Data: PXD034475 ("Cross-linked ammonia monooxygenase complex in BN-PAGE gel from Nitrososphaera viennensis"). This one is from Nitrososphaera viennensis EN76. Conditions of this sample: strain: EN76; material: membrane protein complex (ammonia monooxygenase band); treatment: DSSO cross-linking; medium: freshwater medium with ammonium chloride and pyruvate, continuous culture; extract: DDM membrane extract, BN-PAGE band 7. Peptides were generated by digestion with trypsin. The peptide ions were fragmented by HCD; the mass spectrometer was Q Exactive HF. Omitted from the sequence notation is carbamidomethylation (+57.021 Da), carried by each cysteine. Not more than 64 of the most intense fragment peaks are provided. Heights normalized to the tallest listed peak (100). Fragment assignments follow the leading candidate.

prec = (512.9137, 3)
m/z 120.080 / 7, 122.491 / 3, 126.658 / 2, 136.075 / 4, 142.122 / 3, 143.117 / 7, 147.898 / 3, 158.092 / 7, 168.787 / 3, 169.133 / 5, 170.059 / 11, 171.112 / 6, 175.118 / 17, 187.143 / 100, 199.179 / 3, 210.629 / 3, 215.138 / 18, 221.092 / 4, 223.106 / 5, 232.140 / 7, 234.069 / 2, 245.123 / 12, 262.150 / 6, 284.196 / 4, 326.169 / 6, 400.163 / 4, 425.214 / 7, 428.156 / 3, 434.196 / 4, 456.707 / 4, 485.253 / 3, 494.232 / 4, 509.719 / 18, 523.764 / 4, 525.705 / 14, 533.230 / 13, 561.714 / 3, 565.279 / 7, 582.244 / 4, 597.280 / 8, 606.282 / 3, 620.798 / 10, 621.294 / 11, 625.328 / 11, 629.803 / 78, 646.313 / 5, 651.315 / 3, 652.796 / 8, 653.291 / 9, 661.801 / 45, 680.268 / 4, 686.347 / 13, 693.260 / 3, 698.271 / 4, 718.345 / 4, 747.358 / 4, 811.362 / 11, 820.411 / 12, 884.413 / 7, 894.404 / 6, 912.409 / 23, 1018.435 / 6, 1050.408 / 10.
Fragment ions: none
Peptide call: unidentified
Precursor neutral mass: 1535.719 Da